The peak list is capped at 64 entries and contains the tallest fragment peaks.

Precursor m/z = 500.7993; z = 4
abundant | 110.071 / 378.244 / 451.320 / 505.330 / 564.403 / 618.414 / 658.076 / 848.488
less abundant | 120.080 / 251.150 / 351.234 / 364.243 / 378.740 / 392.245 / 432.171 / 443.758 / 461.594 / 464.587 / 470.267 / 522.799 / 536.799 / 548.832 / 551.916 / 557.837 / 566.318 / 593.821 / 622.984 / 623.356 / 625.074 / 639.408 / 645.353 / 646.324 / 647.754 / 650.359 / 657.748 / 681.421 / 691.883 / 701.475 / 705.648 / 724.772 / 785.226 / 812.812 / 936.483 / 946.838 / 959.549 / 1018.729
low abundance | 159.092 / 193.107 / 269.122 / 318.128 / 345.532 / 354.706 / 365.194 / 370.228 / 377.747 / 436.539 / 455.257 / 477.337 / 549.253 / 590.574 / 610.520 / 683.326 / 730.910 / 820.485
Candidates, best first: {"[TMTpro]-SLLHMWNLHLK[TMTpro]": "99%"}
Mods: a TMTpro tag on the N-terminus and a TMTpro tag on K11 | Chemical formula: C81[13C]14H152N20[15N]4O20S | Precursor mass error: -0.3 ppm | Cleavages seen: 10 of 10 | Precursor neutral mass: 1999.168 Da | Residues whose order the peaks leave open: none
Matched peaks: 110.071 is immonium H | 618.414 is b3 | 505.330 is b2 | 378.244 is b4^2 | 451.320 is y1 | 564.403 is y2 | 623.356 is y7^2 | 557.837 is y6^2 | 593.821 is b7^2 | 443.758 is b5^2 | 691.883 is y8^2 | 351.234 is y3^2 | 461.594 is y8^3 | 392.245 is b1 | 432.171 is int. MWN | 251.150 is int. LH | 650.359 is b8^2 | 536.799 is b6^2 | 477.337 is a2 | 365.194 is int. NLH | 159.092 is immonium W | 318.128 is int. MW

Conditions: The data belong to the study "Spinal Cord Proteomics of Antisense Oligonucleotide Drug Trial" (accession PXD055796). The sample was taken from Homo sapiens. Sample details: run type: fraction series; material: spinal cord tissue; extract: high-pH reversed-phase peptide fraction; fraction: 60. Proteolysis: trypsin. Spectra were recorded on Orbitrap Astral using HCD fragmentation.